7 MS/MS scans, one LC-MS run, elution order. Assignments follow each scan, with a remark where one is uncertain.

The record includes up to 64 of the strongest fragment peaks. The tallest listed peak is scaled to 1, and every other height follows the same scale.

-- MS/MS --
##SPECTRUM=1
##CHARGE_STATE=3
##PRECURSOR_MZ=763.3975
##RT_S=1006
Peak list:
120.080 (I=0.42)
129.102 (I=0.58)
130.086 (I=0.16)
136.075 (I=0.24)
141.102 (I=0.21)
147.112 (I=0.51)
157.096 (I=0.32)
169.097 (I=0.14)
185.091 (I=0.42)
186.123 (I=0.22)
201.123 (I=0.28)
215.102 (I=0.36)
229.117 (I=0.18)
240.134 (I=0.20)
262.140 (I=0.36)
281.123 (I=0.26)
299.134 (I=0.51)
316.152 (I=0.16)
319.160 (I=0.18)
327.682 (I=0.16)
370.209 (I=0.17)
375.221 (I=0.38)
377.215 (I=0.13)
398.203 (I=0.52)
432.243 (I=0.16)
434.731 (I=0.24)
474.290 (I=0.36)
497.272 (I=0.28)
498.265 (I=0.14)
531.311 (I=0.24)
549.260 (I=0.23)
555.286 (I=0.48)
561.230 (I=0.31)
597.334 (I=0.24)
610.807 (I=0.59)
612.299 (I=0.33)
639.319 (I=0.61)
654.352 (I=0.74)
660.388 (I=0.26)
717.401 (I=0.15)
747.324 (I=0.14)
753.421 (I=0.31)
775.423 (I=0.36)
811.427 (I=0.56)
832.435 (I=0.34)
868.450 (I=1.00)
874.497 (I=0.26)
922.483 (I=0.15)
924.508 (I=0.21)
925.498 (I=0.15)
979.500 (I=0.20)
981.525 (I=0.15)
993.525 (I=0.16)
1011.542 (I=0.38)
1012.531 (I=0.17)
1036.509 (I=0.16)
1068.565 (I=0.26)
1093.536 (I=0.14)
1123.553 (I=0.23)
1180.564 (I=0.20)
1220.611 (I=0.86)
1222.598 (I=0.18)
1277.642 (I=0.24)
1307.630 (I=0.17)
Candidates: no confident match

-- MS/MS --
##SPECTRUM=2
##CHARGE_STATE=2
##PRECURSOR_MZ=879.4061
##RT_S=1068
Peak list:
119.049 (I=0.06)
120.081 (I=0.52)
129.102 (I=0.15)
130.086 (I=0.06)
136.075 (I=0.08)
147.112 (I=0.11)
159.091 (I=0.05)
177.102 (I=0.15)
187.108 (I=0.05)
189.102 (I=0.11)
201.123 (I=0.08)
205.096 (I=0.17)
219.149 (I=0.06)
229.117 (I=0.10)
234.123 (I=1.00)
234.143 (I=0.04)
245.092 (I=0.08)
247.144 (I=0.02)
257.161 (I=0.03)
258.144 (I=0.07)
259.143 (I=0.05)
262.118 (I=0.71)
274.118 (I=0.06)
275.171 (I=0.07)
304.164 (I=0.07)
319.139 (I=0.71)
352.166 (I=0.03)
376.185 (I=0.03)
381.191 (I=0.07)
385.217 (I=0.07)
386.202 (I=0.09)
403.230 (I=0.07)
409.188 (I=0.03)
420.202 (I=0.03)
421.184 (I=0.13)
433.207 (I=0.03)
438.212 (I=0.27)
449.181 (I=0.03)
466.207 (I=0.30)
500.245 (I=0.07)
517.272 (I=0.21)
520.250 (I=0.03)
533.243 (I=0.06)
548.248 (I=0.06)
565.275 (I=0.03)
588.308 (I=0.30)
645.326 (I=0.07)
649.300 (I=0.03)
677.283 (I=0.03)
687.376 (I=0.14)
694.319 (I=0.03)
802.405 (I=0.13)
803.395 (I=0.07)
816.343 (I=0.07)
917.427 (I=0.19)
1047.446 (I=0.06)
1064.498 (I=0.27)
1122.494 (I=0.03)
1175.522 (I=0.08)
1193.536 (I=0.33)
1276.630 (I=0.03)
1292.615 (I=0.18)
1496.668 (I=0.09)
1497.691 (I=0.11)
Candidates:
1. (+57.02)-GFGFVEFDDVANQQK (toss-up, 55%)
Peaks accounted for: 120.081: Imm-F, 129.102: y1-H2O, 130.086: y1-NH3, 147.112: y1, 177.102: internal-FG-CO, 201.123: internal-VE-CO, 205.096: internal-FG, 219.149: internal-FV-CO, 229.117: internal-VE, 234.123: a2, 247.144: internal-FV, 257.161: y2-H2O, 258.144: y2-NH3, 262.118: b2, 275.171: y2, 304.164: internal-GFV, 319.139: b3, 352.166: internal-FGF, 376.185: internal-FVE, 385.217: y3-H2O, 386.202: y3-NH3, 403.230: y3, 433.207: internal-GFVE, 438.212: a4, 466.207: b4, 500.245: y4-NH3, 517.272: y4, 565.275: b5, 588.308: y5, 687.376: y6, 694.319: b6, 802.405: y7, 917.427: y8, 1064.498: y9, 1175.522: y10-H2O, 1193.536: y10, 1292.615: y11

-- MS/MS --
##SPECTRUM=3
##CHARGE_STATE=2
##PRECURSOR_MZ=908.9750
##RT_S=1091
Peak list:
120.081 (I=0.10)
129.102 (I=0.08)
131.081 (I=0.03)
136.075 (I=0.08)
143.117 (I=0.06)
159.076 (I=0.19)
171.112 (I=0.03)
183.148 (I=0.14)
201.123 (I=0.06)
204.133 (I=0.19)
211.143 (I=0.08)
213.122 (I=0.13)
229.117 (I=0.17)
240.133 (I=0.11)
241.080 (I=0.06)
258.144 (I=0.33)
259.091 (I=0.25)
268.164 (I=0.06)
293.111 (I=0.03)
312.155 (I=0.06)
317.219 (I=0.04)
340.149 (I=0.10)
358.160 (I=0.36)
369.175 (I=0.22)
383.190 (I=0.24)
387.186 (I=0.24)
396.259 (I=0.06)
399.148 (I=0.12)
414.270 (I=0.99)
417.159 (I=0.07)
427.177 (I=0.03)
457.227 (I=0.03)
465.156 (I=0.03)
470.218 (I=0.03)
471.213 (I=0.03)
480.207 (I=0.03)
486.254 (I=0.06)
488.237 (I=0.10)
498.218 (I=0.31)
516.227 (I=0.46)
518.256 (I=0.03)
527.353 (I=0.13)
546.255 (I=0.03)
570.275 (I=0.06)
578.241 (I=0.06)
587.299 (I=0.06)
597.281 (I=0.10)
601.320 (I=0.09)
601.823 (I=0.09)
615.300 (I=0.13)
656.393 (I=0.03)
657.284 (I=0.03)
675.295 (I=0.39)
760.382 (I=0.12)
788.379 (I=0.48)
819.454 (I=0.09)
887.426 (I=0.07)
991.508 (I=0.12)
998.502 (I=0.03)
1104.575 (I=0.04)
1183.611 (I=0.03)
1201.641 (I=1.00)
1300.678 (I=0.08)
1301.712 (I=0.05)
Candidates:
1. SAVEEVPIGDYEIPLGK via the M+1 peak (near certain, 99%)
Modified residues: none | Elemental formula: C82H130N18O28 | Share of listed intensity explained: 81% | Bond coverage: 12 of 16 | Source protein: 2-oxoisovalerate dehydrogenase subunit beta, mitochondrial (bkdB, Q55FN7)
Peaks accounted for: 129.102: y1-H2O, 131.081: a2, 136.075: Imm-Y, 143.117: internal-AV-CO, 159.076: b2, 171.112: internal-AV, 183.148: internal-PI-CO, 201.123: internal-VE-CO, 204.133: y2, 211.143: internal-PI, 229.117: internal-VE, 240.133: b3-H2O, 241.080: internal-EE-H2O, 258.144: b3, 259.091: internal-EE, 268.164: internal-PIG, 293.111: internal-YE, 317.219: y3, 340.149: internal-VEE-H2O, 358.160: internal-VEE, 369.175: b4-H2O, 383.190: internal-PIGD, 387.186: b4, 396.259: y4-H2O, 414.270: y4, 457.227: internal-VEEV, 465.156: internal-GDYE, 488.237: a5, 498.218: b5-H2O, 516.227: b5, 527.353: y5, 546.255: internal-PIGDY, 587.299: a6, 597.281: b6-H2O, 601.320: y11²⁺, 601.823: y11²⁺+i, 615.300: b6, 656.393: y6, 675.295: internal-PIGDYE, 819.454: y7, 991.508: y9, 1201.641: y11

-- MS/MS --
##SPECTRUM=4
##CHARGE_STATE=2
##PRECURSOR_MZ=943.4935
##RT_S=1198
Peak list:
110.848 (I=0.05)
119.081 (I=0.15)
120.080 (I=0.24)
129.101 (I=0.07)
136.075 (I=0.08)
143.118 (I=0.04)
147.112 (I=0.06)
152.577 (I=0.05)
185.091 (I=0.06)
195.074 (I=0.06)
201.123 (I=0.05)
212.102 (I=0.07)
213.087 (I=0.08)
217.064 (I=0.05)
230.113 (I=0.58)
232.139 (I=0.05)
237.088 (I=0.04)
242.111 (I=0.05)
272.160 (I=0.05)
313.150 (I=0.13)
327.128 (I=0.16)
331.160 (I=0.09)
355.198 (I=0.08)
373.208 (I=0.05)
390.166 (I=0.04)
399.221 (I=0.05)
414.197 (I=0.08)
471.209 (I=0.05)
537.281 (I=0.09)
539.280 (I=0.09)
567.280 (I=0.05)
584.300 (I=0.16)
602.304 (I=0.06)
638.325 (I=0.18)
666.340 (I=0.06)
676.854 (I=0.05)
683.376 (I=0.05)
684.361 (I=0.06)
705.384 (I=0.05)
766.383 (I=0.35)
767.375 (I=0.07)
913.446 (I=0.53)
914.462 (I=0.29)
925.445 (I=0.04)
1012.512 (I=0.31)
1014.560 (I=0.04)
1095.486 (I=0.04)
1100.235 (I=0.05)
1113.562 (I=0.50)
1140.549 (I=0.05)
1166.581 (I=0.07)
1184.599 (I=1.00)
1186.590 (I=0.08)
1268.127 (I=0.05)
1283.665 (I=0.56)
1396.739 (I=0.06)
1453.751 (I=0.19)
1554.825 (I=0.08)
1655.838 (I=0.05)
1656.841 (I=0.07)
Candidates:
1. TQTTGLVATVFGATGFTGR via the M+1 peak (near certain, 99%)
Modified residues: none | Elemental formula: C83H133N23O27 | Share of listed intensity explained: 72% | Bond coverage: 13 of 18 | Source protein: NADH dehydrogenase [ubiquinone] 1 alpha subcomplex subunit 9, mitochondrial (ndufa9, Q559Z0)
Peaks accounted for: 120.080: Imm-F, 201.123: internal-TV, 212.102: b2-H2O, 213.087: b2-NH3, 230.113: b2, 232.139: y2, 272.160: internal-TGL, 313.150: b3-H2O, 331.160: b3, 373.208: internal-TTGL, 414.197: b4-H2O, 471.209: b5-H2O, 537.281: y5, 584.300: b6-H2O, 602.304: b6, 638.325: y6, 683.376: b7-H2O, 684.361: b7-NH3, 766.383: y8, 913.446: y9, 1012.512: y10, 1113.562: y11, 1166.581: y12-H2O, 1184.599: y12, 1283.665: y13, 1396.739: y14, 1453.751: y15, 1554.825: y16

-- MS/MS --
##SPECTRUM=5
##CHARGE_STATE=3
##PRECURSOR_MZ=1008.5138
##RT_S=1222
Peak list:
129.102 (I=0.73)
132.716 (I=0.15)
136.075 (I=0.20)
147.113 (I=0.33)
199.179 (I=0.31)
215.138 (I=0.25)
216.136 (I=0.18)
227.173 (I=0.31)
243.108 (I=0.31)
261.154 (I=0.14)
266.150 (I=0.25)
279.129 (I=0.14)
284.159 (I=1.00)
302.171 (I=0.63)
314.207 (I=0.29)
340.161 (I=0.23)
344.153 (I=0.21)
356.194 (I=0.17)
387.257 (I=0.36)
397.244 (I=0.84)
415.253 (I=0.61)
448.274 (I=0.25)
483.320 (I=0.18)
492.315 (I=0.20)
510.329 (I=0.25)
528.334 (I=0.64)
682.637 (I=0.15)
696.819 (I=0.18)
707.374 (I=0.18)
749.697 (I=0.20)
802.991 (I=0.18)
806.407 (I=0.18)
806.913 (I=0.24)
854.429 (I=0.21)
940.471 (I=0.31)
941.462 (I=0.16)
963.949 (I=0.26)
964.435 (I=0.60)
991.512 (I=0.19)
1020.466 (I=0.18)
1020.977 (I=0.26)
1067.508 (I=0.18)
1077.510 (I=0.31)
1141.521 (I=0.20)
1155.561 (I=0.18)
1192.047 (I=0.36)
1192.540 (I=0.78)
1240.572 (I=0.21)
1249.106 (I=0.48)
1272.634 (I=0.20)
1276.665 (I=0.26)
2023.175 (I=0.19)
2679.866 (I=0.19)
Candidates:
1. LTSLLLTNQINNYTDQ(+0.98)IHSFSGNSLTK (long shot, 25%)
2. LTSLLLTNQINN(+0.98)YTDQIHSFSGNSLTK (long shot, 25%)
3. LTSLLLTNQIN(+0.98)NYTDQIHSFSGNSLTK (long shot, 20%)
4. LTSLLLTNQINNYTDQIHSFSGN(+0.98)SLTK (long shot, 10%)
Positional isomers that this scan does not fully resolve.
Source protein: Eukaryotic translation initiation factor 3 subunit H (eif3H, Q54UD0)
Peaks accounted for for the first candidate: 129.102: y1-H2O, 136.075: Imm-Y, 147.113: y1, 215.138: b2, 284.159: b3-H2O, 302.171: b3, 314.207: internal-SLL, 344.153: internal-TNQ, 356.194: internal-NQI, 387.257: a4, 397.244: b4-H2O, 415.253: b4, 448.274: y4, 510.329: b5-H2O, 528.334: b5, 940.471: y9, 963.949: y17²⁺, 1141.521: y20²⁺, 1192.047: y21²⁺, 1192.540: y21²⁺+i

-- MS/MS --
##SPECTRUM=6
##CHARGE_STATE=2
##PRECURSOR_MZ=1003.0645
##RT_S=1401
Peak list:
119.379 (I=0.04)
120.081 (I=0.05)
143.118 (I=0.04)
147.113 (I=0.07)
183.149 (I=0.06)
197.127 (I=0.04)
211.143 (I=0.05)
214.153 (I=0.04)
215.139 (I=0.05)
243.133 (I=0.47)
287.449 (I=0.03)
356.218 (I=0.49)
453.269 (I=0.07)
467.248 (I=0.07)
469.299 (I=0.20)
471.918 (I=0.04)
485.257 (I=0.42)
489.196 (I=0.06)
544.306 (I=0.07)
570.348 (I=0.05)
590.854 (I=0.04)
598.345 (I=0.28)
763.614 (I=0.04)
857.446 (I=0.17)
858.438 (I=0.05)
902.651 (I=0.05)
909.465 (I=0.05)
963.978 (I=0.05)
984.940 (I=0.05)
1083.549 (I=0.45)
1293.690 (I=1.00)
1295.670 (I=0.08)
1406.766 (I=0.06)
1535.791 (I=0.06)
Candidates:
1. IEIIELPIPEPTQGWIR via the M+1 peak (very likely, 90%)
Modified residues: none | Elemental formula: C94H150N22O26 | Share of listed intensity explained: 76% | Bond coverage: 6 of 16 | Source protein: Zinc-containing alcohol dehydrogenase (DDB_G0272628, Q556G1)
Peaks accounted for: 183.149: internal-LP-CO, 211.143: internal-LP, 215.139: a2, 243.133: b2, 356.218: b3, 453.269: internal-IELP, 469.299: b4, 485.257: internal-EIIE, 570.348: a5, 598.345: b5, 1083.549: y9, 1293.690: y11, 1406.766: y12

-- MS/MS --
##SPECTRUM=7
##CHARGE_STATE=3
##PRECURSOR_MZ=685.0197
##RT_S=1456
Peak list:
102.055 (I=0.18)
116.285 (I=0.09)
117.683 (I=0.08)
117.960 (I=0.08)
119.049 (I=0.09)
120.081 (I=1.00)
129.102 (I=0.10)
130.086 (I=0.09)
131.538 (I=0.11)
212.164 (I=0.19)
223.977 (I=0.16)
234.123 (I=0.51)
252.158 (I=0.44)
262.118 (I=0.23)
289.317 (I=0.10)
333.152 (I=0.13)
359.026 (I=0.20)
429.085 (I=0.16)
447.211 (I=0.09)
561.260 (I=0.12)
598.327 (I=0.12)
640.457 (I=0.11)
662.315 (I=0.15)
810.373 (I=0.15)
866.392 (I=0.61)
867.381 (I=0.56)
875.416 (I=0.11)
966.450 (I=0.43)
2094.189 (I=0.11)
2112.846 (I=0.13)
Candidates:
1. NFAAGSVVEVLVGFTNNADK via the M+1 peak (very likely, 90%)
Modified residues: none | Elemental formula: C91H142N24O30 | Share of listed intensity explained: 50% | Bond coverage: 7 of 19 | Source protein: Translocon-associated protein subunit alpha (ssr1, Q54R45)
Peaks accounted for: 102.055: Imm-E, 120.081: Imm-F, 129.102: y1-H2O, 130.086: y1-NH3, 234.123: a2, 262.118: b2, 333.152: b3, 447.211: y4, 561.260: y5, 662.315: y6, 866.392: y8, 875.416: b9

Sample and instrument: The study covers Dictyostelium discoideum and Salmonella enterica subsp. enterica serovar Typhimurium str. 14028S. Vacuole-enriched fractions run on NuPAGE 4-12% gel, each lane cut into 10 slices, reduced, alkylated, in-gel trypsin digestion, C18 desalting; nano-LC (EASY-nLC 1000, 15 cm C18, 30 min gradient) on Q Exactive Plus, DDA top-10 HCD. Recorded for this sample: fraction: gel slice 7. The protein sample was treated with trypsin for digestion. Ion dissociation was performed by HCD.